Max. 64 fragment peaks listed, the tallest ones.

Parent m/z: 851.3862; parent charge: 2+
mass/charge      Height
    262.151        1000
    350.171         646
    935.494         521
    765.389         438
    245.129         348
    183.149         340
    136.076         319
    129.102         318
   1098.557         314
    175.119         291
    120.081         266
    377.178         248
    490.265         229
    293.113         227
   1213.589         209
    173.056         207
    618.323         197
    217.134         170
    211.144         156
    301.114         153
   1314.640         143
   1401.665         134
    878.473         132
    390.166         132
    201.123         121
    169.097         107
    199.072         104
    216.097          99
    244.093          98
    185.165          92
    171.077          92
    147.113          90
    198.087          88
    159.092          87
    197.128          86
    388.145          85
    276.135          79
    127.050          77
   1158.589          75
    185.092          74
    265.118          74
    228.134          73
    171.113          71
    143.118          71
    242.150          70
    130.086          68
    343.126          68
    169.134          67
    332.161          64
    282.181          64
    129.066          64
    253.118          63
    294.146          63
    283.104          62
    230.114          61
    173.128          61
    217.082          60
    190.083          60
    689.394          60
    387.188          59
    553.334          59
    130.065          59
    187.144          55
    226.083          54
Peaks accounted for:
175.119 y1
262.151 y2
377.178 y3
490.265 y4
618.323 y5
765.389 y6
878.473 y7
935.494 y8
1098.557 y9
1213.589 y10
1314.640 y11
1401.665 y12
173.056 b2
301.114 b3
388.145 b4
283.104 b3-H2O
143.118 int(GI-CO)
171.113 int(GI)
198.087 int(QS-H2O)
199.072 int(TD-H2O)
216.097 int(QS)
217.082 int(TD)
242.150 int(QI)
244.093 int(DQ)
276.135 int(FQ)
120.081 immonium F
136.076 immonium Y
Candidates, best first:
* GDQSTDYGIFQIN[Deamidated]SR, probability 99%
Modifications: deamidation on N13
Chemical formula: C72H108N20O28
Calculated mass: 1700.7642 Da
Precursor mass error: -3.7 ppm
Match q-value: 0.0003
Source protein: Lysozyme C-2 (Lyz2, P08905)
Precursor neutral mass: 1700.758 Da

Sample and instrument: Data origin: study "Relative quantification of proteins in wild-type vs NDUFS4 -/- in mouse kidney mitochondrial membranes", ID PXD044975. Derived from Mus musculus. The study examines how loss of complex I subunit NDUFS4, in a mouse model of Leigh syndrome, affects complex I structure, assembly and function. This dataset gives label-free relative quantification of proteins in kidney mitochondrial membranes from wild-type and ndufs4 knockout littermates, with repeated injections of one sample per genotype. Sample conditions: material: kidney mitochondrial membranes; genotype: wild type; health: healthy; time: age 4-5 weeks. The sample was digested using trypsin. MS2 spectra: HCD, acquired on Q Exactive HF.